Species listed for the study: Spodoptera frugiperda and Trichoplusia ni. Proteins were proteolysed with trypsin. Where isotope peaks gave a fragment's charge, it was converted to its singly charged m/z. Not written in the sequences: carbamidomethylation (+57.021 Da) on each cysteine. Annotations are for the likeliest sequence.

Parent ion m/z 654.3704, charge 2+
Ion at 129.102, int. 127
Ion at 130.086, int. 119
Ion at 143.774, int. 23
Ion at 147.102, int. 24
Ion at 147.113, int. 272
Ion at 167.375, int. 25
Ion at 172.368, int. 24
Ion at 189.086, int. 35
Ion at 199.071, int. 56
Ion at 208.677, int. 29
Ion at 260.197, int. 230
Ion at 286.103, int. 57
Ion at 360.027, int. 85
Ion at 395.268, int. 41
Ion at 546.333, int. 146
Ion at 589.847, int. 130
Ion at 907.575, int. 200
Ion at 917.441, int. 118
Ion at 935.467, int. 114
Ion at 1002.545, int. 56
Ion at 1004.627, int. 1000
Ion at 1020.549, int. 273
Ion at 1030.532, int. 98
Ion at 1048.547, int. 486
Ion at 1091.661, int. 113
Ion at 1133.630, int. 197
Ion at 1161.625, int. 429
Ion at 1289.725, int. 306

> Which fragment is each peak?
147.113 y1 +K
260.197 y2 +L
907.575 y8
1004.627 y9 +P
1091.661 y10 +S
546.333 y10^2+
589.847 y11^2+ +S
935.467 b9
1048.547 b10 +I
1161.625 b11 +L
129.102 y1-H2O
130.086 y1-NH3
199.071 b2-H2O
286.103 b3-H2O
917.441 b9-H2O
1030.532 b10-H2O
189.086 a2
1020.549 a10
1133.630 a11

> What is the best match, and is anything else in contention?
{"ESSPPRPPSILK": "confident"}

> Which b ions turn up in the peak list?
b9, b10 and b11.

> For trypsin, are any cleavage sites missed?
Count: 0.

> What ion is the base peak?
The annotation at m/z 1004.627 is y9, which stands for the last 9 residues (PPRPPSILK), charge 1+.